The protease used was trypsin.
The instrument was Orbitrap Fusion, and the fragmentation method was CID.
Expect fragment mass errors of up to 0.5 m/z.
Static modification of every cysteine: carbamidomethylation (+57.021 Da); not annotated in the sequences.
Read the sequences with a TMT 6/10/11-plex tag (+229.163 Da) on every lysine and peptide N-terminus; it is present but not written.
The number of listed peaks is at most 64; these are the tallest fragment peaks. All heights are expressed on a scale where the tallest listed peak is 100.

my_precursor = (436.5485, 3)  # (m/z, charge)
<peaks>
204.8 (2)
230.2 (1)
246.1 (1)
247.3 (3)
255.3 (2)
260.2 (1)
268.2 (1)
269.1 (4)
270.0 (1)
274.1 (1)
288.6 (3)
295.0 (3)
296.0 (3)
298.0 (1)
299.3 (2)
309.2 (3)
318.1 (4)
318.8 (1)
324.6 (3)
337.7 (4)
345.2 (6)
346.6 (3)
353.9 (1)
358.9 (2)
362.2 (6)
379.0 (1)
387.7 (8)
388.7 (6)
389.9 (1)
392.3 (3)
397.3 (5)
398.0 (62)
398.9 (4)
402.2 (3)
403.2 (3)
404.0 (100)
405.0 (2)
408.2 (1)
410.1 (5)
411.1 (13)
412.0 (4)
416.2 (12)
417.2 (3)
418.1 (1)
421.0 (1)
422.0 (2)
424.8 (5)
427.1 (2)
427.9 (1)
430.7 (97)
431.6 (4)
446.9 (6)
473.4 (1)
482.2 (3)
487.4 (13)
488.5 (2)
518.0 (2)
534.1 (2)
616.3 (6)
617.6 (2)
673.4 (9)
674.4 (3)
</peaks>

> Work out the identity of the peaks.
y3 = 345.2; y4 = 416.2; y5 = 487.4; y6 = 616.3; y7 = 673.4; y8 2+ = 387.7; b2 = 534.1; b5 2+ = 411.1; b5-H3PO4 2+ = 362.2; b6-H3PO4 2+ = 398.0; prec-H3PO4 3+ = 404.0; prec-H2O 3+ = 430.7; y4 isotope = 417.2; y5 isotope = 488.5

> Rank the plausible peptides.
1. S[Phospho]HTGEAAAVR (probable)

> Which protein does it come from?
Bcl-2-like protein 13 (Bcl2l13, P59017), residues 387 to 396.

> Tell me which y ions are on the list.
y3, y4, y5, y6, y7 and y8.

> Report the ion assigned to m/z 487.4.
m/z 487.4 represents y5, namely the last 5 residues (AAAVR), charge 1+.

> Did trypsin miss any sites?
No missed cleavages.